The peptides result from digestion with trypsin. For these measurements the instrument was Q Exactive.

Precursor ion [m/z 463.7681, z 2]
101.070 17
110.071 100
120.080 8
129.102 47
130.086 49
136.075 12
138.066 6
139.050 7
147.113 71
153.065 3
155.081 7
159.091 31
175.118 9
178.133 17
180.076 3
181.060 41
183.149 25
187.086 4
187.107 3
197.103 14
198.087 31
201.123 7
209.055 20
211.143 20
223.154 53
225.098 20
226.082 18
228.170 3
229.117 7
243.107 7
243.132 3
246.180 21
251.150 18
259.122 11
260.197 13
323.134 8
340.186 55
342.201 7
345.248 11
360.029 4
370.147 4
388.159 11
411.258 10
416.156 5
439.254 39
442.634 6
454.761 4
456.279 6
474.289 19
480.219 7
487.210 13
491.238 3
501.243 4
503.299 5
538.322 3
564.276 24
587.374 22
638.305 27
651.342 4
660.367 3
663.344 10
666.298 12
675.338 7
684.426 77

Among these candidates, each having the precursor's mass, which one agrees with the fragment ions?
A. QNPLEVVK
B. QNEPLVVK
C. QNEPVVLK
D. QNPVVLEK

QNPLEVVK, listed as A. Ion matches (b and y): 7 for A, 5 for B, 4 for C and 4 for D.

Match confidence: near certain, 99%
Peaks accounted for: 101.070 a(1), 129.102 y(1)-H2O, 130.086 y(1)-NH3, 147.113 y(1), 225.098 b(2)-H2O, 226.082 b(2)-NH3, 228.170 y(2)-H2O, 243.107 b(2), 246.180 y(2), 323.134 b(3)-NH3, 340.186 int(PLE), 342.201 int(LEV), 345.248 y(3), 439.254 int(PLEV), 454.761 precursor-H2O++, 456.279 y(4)-H2O, 474.289 y(4), 538.322 int(PLEVV), 564.276 b(5)-H2O, 587.374 y(5), 663.344 b(6)-H2O, 684.426 y(6)
Likely also present: HIGDGWIK (2+, m/z 463.25): 251.150 b(2), 260.197 y(2), 480.219 b(5), 503.299 y(4), 666.298 b(6), 675.338 y(6)